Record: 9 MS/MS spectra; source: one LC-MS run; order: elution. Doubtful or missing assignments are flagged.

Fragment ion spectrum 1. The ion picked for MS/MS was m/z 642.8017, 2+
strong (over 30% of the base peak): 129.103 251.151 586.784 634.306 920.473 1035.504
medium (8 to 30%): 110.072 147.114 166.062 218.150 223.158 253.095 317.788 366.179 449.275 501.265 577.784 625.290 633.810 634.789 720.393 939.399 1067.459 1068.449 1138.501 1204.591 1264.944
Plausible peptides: {"(pyro)-QGDAQRNEGQAK": 0.75}
Ions assigned:
y1 147.11
y2 218.15
y9++ 501.27
b9 939.40
b10 1067.46
b11 1138.50
y1-H2O 129.10

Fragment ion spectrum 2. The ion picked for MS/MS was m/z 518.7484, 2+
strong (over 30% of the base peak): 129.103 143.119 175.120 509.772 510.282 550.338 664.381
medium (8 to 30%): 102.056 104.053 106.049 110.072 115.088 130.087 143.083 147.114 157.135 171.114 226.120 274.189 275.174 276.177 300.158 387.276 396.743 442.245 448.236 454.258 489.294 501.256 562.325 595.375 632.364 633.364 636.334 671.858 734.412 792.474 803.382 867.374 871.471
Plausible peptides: unidentified

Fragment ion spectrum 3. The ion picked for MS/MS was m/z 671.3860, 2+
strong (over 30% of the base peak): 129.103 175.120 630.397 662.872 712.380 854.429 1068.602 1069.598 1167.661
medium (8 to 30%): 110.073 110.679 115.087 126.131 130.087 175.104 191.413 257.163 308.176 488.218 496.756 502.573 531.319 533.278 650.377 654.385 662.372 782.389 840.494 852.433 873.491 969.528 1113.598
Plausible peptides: {"AGALRQDVTGVVR": 0.90}
Ions assigned:
y1 175.12
y5 531.32
y6 630.40
y8 873.49
b7 712.38
b10 969.53
b11 1068.60
b12 1167.66
y2-NH3 257.16
parent-H2O++ 662.37
parent-NH3++ 662.87
b11 isotope 1069.60

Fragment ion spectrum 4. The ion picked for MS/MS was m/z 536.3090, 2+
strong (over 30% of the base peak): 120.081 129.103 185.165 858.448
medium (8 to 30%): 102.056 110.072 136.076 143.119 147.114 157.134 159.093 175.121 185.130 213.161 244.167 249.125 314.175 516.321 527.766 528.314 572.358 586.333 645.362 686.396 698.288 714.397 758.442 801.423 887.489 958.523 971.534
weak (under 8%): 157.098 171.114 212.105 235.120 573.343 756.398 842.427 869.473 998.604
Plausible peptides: {"LAELEGALQK": 0.95}
Ions assigned:
y1 147.11
y5 516.32
y6 645.36
y7 758.44
y8 887.49
y9 958.52
b2 185.13
b3 314.18
y1-H2O 129.10
y8-H2O 869.47
a2 157.13
immonium E 102.06

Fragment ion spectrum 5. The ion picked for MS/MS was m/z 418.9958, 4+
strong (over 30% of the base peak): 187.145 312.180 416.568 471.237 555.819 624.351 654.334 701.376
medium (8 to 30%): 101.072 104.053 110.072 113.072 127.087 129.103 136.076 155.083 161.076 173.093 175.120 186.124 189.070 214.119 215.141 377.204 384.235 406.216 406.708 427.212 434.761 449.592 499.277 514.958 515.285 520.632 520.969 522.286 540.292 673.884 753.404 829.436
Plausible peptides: {"LNVVHIETPPLRER": 0.98}
Ions assigned:
y1 175.12
y6++ 384.24
y7++ 434.76
y8++ 499.28
y9++ 555.82
y10++ 624.35
y10+++ 416.57
y11++ 673.88
y11+++ 449.59
y13+++ 520.63
immonium H 110.07
y13+++ isotope 520.97

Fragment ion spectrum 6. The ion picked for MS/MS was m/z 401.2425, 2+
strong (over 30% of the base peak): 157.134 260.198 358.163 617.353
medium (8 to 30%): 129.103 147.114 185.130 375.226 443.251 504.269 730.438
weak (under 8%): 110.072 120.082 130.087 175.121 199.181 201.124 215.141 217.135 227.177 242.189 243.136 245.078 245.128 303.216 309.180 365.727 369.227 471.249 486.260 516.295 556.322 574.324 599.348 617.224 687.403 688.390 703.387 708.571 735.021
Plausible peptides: {"ALLEDIK": 0.95}
Ions assigned:
y1 147.11
y2 260.20
y3 375.23
y4 504.27
y5 617.35
y5++ 309.18
y6 730.44
y6++ 365.73
b2 185.13
y1-H2O 129.10
y1-NH3 130.09
y2-H2O 242.19
y4-H2O 486.26
y5-H2O 599.35
a2 157.13
int LL-CO 199.18
int LE-CO 215.14
int LL 227.18
int LE 243.14
int ED 245.08
int LED 358.16
int LLED 471.25

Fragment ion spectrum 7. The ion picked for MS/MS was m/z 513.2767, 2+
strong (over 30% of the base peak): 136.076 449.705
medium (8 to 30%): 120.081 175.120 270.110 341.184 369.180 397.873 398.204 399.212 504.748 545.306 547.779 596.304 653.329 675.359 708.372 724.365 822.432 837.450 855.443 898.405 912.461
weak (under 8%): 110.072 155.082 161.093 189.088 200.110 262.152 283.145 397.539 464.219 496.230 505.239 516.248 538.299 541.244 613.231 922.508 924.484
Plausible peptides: {"LGFYQELR": 0.95}
Ions assigned:
y1 175.12
y4 545.31
y5 708.37
y6 855.44
y7 912.46
immonium F 120.08
immonium Y 136.08

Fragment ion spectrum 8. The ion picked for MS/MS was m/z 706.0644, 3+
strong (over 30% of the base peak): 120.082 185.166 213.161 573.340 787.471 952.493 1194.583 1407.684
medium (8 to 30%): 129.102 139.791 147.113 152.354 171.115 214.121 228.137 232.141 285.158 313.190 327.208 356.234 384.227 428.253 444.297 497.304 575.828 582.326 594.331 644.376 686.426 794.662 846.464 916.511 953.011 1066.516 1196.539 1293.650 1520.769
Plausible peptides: {"VAVTGVTASPGLFETIEVLGR": 0.90}
Ions assigned:
y2 232.14
y4 444.30
y5 573.34
y6 686.43
y7 787.47
y8 916.51
b2 171.12
b5 428.25
immonium F 120.08
Further peaks fit a co-eluting peptide: IVGGVAVINVGAATETEMKEK [z=3] - y1 147.11, b2 213.16, y9 1066.52, y11 1194.58, y12 1293.65, y13 1407.68, y14 1520.77

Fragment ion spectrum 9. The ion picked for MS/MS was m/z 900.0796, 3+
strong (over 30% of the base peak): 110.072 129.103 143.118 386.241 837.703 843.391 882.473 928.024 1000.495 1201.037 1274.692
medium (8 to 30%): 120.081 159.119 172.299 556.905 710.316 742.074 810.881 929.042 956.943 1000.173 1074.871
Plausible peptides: no confident match

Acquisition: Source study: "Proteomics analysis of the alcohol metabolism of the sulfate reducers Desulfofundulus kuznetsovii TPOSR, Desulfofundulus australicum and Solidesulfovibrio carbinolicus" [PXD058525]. Recorded for this sample: material: cells; genotype: wild type; treatment: electron donor: methanol; dose: 20 mM; medium: sulfate basal medium with cobalt and vitamin B12; time: mid-exponential phase. Peptides were produced with trypsin as the protease. Data were collected with HCD fragmentation on Orbitrap Exploris 480.